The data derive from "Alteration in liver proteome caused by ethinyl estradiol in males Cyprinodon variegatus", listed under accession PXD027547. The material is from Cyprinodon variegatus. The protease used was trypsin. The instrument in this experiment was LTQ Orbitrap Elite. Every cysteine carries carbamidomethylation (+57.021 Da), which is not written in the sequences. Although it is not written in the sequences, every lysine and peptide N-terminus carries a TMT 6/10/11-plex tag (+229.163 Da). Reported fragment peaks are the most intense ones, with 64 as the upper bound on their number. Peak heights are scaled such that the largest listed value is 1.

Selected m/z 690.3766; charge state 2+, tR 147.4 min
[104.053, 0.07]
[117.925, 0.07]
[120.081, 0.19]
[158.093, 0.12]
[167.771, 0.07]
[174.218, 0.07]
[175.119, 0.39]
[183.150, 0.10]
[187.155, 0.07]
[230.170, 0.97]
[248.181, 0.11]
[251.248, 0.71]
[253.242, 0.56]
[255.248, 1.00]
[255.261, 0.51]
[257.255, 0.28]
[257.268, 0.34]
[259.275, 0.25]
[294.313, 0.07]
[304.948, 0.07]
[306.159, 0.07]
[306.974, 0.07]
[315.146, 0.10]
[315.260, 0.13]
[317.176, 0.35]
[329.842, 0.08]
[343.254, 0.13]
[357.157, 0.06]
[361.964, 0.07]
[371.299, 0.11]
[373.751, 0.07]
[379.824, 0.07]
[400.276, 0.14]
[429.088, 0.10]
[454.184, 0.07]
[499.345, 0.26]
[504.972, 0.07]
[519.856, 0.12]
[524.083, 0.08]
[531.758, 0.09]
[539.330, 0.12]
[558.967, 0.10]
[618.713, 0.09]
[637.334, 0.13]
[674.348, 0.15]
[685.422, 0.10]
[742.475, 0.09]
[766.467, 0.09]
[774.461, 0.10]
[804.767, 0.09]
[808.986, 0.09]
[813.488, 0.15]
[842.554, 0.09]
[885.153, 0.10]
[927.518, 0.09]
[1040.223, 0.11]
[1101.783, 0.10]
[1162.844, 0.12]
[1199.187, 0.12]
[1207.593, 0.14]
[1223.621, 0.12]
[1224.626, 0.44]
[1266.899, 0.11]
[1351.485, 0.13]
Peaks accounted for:
  175.12 y1
  306.16 y2
  343.25 b1
  400.28 b2
  499.35 b3
  685.42 b4
  813.49 b5
  927.52 b6
  158.09 y1-NH3
  315.26 a1
  104.05 imm(M)
  120.08 imm(F)
  230.17 tag ion
Best candidate: LGVWQNFMR (prob. 99%)
Modified residues: only the fixed ones | Bond coverage: 8 of 8 | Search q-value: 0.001 | Species: Cyprinodon variegatus | Neutral mass: 1378.739 Da | Stretches of unproven order: none